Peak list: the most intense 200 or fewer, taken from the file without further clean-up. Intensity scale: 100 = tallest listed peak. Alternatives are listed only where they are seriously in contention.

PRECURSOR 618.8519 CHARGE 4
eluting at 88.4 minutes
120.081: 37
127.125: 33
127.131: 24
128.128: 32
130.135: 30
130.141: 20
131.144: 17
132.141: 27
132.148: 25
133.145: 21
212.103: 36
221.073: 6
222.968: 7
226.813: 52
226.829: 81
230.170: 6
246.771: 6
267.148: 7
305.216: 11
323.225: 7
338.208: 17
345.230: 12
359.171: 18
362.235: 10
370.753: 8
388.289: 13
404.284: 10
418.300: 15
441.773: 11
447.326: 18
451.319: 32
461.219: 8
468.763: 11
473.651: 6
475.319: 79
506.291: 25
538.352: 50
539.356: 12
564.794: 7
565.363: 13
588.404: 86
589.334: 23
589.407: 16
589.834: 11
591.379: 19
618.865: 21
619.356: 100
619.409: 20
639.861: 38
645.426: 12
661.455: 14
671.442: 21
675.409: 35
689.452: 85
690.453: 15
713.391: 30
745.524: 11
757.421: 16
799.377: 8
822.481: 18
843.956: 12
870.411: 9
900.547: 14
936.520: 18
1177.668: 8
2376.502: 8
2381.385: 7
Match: (tmtpro)-GILTPNFFTGALNFHSK(tmtpro)
How sure: very high, 99%
Modified residues: a TMTpro tag on the N-terminus and a TMTpro tag on K17
Chemical formula: C104[13C]14H180N24[15N]4O29
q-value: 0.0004
Observed mass: 2471.378 Da
Residues the ladder does not order: G10-L12
Peaks accounted for:
120.081 immonium F
127.125 tag reporter
127.131 tag reporter
128.128 tag reporter
130.135 tag reporter
130.141 tag reporter
131.144 tag reporter
132.141 tag reporter
132.148 tag reporter
133.145 tag reporter
212.103 PN internal
305.216 whole tag
338.208 y3++
359.171 PNF internal
362.235 b1+
447.326 a2+
451.319 y1+
468.763 y5++
475.319 b2+
538.352 y2+
539.356 y2+ M+1
588.404 b3+
589.334 y8++
589.407 b3+ M+1
589.834 y8++ M+1
639.861 y9++
661.455 a4+
671.442 b4-H2O+
675.409 y3+
689.452 b4+
690.453 b4+ M+1
713.391 y10++
822.481 y4+
843.956 y12++
900.547 b6+
936.520 y5+
1177.668 y8+

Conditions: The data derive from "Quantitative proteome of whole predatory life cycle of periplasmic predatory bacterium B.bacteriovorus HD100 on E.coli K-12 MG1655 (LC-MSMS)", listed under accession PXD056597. Sample origin: Bdellovibrio bacteriovorus HD100. Sample conditions: strain: HD100 and K-12 MG1655; material: cell pellet; genotype: wild type; medium: Ca/HEPES buffer. Protease for the digest: trypsin. The instrument was Orbitrap Fusion Lumos.